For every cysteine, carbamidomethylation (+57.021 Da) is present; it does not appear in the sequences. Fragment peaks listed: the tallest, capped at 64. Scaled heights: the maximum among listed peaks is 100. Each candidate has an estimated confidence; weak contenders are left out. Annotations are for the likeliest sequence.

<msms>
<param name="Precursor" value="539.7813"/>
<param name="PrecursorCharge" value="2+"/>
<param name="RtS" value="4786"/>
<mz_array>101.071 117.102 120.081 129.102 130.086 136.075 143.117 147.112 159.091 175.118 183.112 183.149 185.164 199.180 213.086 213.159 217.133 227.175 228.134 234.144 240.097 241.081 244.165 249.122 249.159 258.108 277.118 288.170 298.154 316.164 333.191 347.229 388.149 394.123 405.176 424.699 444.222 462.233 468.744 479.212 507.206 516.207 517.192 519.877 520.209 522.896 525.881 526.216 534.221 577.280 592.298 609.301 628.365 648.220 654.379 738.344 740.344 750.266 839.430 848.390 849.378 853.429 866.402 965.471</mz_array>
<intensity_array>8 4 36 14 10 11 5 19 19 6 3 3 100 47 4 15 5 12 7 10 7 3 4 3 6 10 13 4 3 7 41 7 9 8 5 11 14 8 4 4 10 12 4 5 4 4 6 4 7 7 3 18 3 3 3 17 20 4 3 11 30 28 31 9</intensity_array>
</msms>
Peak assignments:
  147.112 y1 +K
  333.191 y2 +W
  462.233 y3 +E
  609.301 y4 +F
  738.344 y5 +E
  866.402 y6 +Q
  965.471 y7 +V
  213.159 b2 +LV
  129.102 y1-H2O
  130.086 y1-NH3
  316.164 y2-NH3
  444.222 y3-H2O
  848.390 y6-H2O
  849.378 y6-NH3
  424.699 y6-H2O²⁺
  185.164 a2
  228.134 internal-VQ
  240.097 internal-QE-H2O
  249.122 internal-EF-CO
  258.108 internal-QE
  277.118 internal-EF
  405.176 internal-QEF
  534.221 internal-QEFE
  101.071 imm(Q)
  120.081 imm(F)
  159.091 imm(W)
First choice: LVQEFEWK
Est. probability: 0.99
PTMs: none; Error: -1.3 ppm; Neutral mass: 1077.548 Da; Order not shown by the fragments: none

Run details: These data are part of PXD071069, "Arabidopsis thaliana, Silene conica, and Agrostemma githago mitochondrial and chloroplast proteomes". Sample conditions: organism: Arabidopsis thaliana; strain: Col-0; material: purified chloroplasts from rosette leaves; time: about 9 weeks after sowing; medium: potting mix, short day (10 h light); extract: PreOmics iST lysis, S-trap tryptic digest. Digestion was done with trypsin. Acquisition details: instrument Q Exactive HF, fragmentation HCD.